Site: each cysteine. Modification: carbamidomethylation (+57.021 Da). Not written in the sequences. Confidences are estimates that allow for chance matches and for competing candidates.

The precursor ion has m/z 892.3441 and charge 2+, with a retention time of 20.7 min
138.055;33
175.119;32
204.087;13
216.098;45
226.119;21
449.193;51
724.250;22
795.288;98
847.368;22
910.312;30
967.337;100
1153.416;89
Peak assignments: y8 967.337 | y6 795.288 | y9 1153.416 | y3 449.193 | b2 216.098 | y1 175.119 | y7 910.312 | y5 724.250
Proposed peptide: NTDGDKWGDACDNCR
Confidence: very strong, 99%
Close rivals: -
Molecular formula: C68H102N24O29S2
Monoisotopic mass: 1782.6686 Da
Mass error: +2.8 ppm
Share of listed intensity explained: 84%
Cleavages seen: 8 of 14
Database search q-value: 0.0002
Source protein: Cartilage oligomeric matrix protein (COMP, F6U3D3)
Position in protein: 342-356
Species: Equus caballus
Measured neutral mass: 1782.674 Da
Residues whose order the peaks leave open: N1-T2, D3-K6, C11-D12, N13-C14

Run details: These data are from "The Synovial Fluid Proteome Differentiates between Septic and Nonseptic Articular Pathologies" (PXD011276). This sample is of Equus caballus origin. The sample: material: synovial fluid; health: osteochondrosis; extract: ProteoMiner low-abundance protein enrichment, on-bead tryptic digest. Cleaved with trypsin. Instrument | Q Exactive.